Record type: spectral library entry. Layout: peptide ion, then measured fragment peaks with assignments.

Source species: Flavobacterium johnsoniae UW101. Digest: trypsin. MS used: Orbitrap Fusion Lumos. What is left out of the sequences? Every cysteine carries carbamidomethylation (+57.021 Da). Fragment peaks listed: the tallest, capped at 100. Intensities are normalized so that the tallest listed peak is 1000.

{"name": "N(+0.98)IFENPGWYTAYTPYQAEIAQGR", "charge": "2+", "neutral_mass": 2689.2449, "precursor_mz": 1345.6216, "mz": [159.090, 159.097, 172.107, 175.117, 201.122, 209.107, 212.102, 229.117, 232.139, 249.121, 265.154, 275.100, 277.117, 312.152, 313.165, 341.158, 360.196, 376.185, 389.181, 391.159, 409.171, 431.233, 456.186, 460.218, 476.227, 477.230, 501.416, 504.221, 544.316, 574.247, 587.258, 589.258, 602.244, 605.271, 658.294, 673.359, 744.394, 756.316, 773.343, 839.364, 855.425, 896.399, 942.394, 959.419, 987.529, 1035.521, 1066.427, 1115.542, 1132.566, 1189.589, 1233.613, 1378.659, 1391.435, 1396.673, 1467.713, 1568.754, 1731.818, 1817.144, 1835.829, 1895.944, 1909.070, 1917.888, 1975.897], "intensity": [78, 25, 43, 45, 107, 26, 41, 66, 67, 43, 27, 32, 173, 36, 102, 186, 55, 34, 53, 141, 40, 225, 33, 34, 78, 94, 32, 114, 169, 42, 82, 47, 72, 46, 47, 97, 107, 92, 40, 49, 39, 42, 57, 40, 59, 45, 42, 34, 1000, 92, 440, 52, 37, 366, 245, 302, 280, 34, 41, 33, 40, 57, 52], "assignment": ["imm(W)", "", "", "y1", "a2", "", "internal NP", "b2", "y2", "internal FE-CO", "", "", "internal FE", "", "", "internal PGW", "y3", "b3", "internal PYQ", "internal FEN", "", "y4", "", "internal PYQA", "", "", "", "internal PGWY", "y5", "", "", "internal PYQAE", "b5-NH3", "internal PGWYT", "", "y6", "y7", "b7-NH3", "b7", "", "y8-NH3", "", "b8-NH3", "b8", "", "y9", "", "y10-NH3", "y10", "", "y11", "y12-H2O", "", "y12", "y13", "y14", "y15", "", "", "", "", "y16", ""]}
Probability correct: 95%

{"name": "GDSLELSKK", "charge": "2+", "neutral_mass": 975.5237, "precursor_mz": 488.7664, "mz": [101.070, 102.054, 109.704, 110.070, 114.751, 120.080, 127.049, 129.097, 129.101, 130.085, 136.075, 136.884, 139.085, 139.961, 145.060, 147.107, 147.112, 155.117, 173.055, 173.127, 183.111, 187.107, 194.583, 198.122, 199.106, 199.180, 201.122, 203.065, 215.101, 215.138, 216.133, 219.148, 226.118, 229.304, 242.076, 243.132, 244.128, 257.196, 260.086, 275.206, 280.820, 293.680, 296.761, 312.155, 312.177, 327.165, 329.218, 330.165, 343.920, 355.159, 362.238, 393.736, 402.743, 449.255, 452.177, 457.312, 458.258, 460.255, 470.185, 475.322, 480.264, 481.566, 568.343, 586.354, 598.327, 604.363, 647.284, 654.570, 699.436, 717.448, 732.420, 750.360, 762.394, 791.408, 804.478], "intensity": [43, 31, 28, 91, 26, 64, 276, 54, 771, 136, 65, 34, 35, 32, 168, 29, 312, 78, 331, 477, 49, 50, 37, 59, 50, 81, 191, 61, 50, 58, 375, 125, 67, 43, 135, 96, 65, 56, 348, 262, 48, 41, 44, 59, 112, 363, 61, 143, 44, 108, 329, 66, 285, 69, 58, 81, 55, 105, 265, 517, 85, 48, 47, 308, 57, 1000, 43, 44, 52, 359, 116, 98, 67, 55, 483], "assignment": ["", "imm(E)", "", "", "", "", "", "", "y1-H2O", "y1-NH3", "", "", "", "", "a2", "", "y1", "", "b2", "internal SL-CO", "internal SL-H2O", "", "", "internal SK-H2O", "", "", "internal SL", "internal DS", "", "internal LE-CO", "internal SK", "", "", "", "b3-H2O", "internal LE", "", "y2-H2O", "b3", "y2", "", "y5-H2O++", "", "internal SLE-H2O", "", "", "internal LSK", "internal SLE", "", "b4-H2O", "y3", "y7-H2O++", "y7++", "", "", "y4-H2O", "internal ELSK", "y8++", "", "y4", "", "", "", "y5-H2O", "", "y5", "", "", "y6-H2O", "y6", "", "", "", "", "y7"]}
Probability correct: 99%